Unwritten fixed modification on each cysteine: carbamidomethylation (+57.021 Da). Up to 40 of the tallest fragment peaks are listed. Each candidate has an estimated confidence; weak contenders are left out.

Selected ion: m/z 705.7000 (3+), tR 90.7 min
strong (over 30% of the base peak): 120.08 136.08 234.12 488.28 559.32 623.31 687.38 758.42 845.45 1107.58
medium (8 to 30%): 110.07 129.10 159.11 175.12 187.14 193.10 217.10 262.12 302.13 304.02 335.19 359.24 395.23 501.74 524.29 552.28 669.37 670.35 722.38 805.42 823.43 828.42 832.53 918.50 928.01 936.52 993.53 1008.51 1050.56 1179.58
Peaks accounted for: y1 (175.12), y3 (359.24), y4 (488.28), y5 (559.32), y6 (687.38), y7 (758.42), y8 (845.45), y9 (1008.51), y12 (1179.58), b3 (302.13), b5 (552.28), b6 (623.31), b7 (722.38), b8 (823.43), b9 (936.52), b10 (993.53), b11 (1050.56), b12 (1107.58), y6-H2O (669.37), y6-NH3 (670.35), y6-H2O++ (335.19), y8-NH3 (828.42), b8-H2O (805.42), b9-H2O (918.50), a2 (159.11), a5 (524.29), Imm-H (110.07), Imm-Y (136.08)
Call: SVDIHAVTLGGGYSAQAEALR (0.99)
Mods: none
Theoretical neutral mass: 2114.0756 Da
Precursor mass error: +1.2 ppm
Backbone bonds with an ion: 16 of 20
From protein: Small ribosomal subunit protein uS9 (rpsI, A0AAI8QHE9)
Residues: 59-79
Taxon: Helicobacter cinaedi
Order taken from the database: S1-D3, I4-H5, A19-L20

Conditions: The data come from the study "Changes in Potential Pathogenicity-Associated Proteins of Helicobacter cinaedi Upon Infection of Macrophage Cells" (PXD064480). The material is from Helicobacter cinaedi CCUG 18818 = ATCC BAA-847. Sample details: strain: ATCC BAA-847. The enzyme used for digestion was trypsin. Measurements were performed with Q Exactive HF as the instrument.